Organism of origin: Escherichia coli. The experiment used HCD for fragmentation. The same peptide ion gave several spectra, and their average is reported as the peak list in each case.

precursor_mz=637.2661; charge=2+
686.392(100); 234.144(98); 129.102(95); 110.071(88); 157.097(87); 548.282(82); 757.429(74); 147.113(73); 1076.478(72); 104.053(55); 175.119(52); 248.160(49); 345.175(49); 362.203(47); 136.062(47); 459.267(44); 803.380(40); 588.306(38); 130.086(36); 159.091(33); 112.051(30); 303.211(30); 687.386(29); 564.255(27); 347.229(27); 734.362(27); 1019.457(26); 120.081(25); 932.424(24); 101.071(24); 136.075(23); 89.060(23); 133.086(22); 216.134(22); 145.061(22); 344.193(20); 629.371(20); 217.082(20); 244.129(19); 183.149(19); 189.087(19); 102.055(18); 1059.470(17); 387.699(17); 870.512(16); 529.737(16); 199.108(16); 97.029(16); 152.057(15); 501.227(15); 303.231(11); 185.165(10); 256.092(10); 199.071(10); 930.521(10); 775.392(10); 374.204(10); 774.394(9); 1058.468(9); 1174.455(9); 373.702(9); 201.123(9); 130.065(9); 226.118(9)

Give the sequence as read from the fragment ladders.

The precursor has m/z 637.2661 and charge 2+, which gives a neutral mass of 1272.518 Da.

Series: y; read from: C-terminus; start: water plus a proton (19.018):
y1 147.113: +128.095 = K
y2 234.144: +87.031 = S
y3 362.203: +128.059 = Q
y4 548.282: +186.079 = W
y5 734.362: +186.080 = W
y? 1174.455: +440.093 = a stretch that the mass alone does not identify
Taking the last y ion from MH+ leaves 99.07 = V

b ions read from the N-terminal end; the starting point is a proton (1.007):
b? 157.097: +156.090 = possibly R, or G + V
b? 244.129: +87.032 = S

The complement of y 1174.455 lies 57.02 from b 157.097: G
The complement of y 734.362 lies 296.04 from b 244.129: a stretch that the mass alone does not identify

These steps get as far as VGS(296.04 Da)WWQSK, leaving the gaps open.

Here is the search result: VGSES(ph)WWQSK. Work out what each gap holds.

ES(ph) weighs 296.041, for the gap of 296.04.
Total: 1272.518 Da calculated, 1272.518 Da from the precursor.

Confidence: 98%
What each peak is:
  101.071 Q immonium
  102.055 E immonium
  129.102 a2
  130.086 y1-17
  145.061 GS internal
  147.113 y1
  157.097 b2
  159.091 W immonium
  189.087 SE-28 internal
  199.071 SE-18 internal
  216.134 a3
  217.082 SE internal
  226.118 b3-18
  234.144 y2
  244.129 b3
  344.193 y3-18
  345.175 y3-17
  362.203 y3
  501.227 WWQ internal
  548.282 y4
  734.362 y5
  803.380 y6-98
  932.424 y7-98
  1019.457 y8-98
  1076.478 y9-98
  1174.455 y9